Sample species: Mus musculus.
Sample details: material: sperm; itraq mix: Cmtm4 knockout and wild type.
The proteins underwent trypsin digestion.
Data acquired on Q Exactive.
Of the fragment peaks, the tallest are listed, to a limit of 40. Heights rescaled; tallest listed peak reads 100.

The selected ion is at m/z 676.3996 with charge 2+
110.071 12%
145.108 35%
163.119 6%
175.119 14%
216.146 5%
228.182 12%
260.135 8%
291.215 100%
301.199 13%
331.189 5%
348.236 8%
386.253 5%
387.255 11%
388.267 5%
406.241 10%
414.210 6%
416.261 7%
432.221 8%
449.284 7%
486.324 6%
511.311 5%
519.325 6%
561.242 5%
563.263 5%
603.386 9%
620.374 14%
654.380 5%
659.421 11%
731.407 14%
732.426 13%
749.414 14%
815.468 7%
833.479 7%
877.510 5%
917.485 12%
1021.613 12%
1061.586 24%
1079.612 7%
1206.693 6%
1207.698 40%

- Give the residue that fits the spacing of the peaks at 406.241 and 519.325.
  The spacing of 113.084 matches leucine or isoleucine (L/I), whose residue mass is 113.084.

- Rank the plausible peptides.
  [iTRAQ4plex]-WK[iTRAQ4plex]ETLDK[iTRAQ4plex]
ID confidence: 0.99

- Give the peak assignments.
  291.22: y1
145.11: whole tag
1061.59: b6
749.41: y5
620.37: y4
731.41: y5-H2O
732.43: b3
1021.61: y6
406.24: y2
603.39: b2
833.48: b4
815.47: b4-H2O
519.33: y3
331.19: b1
511.31: y6++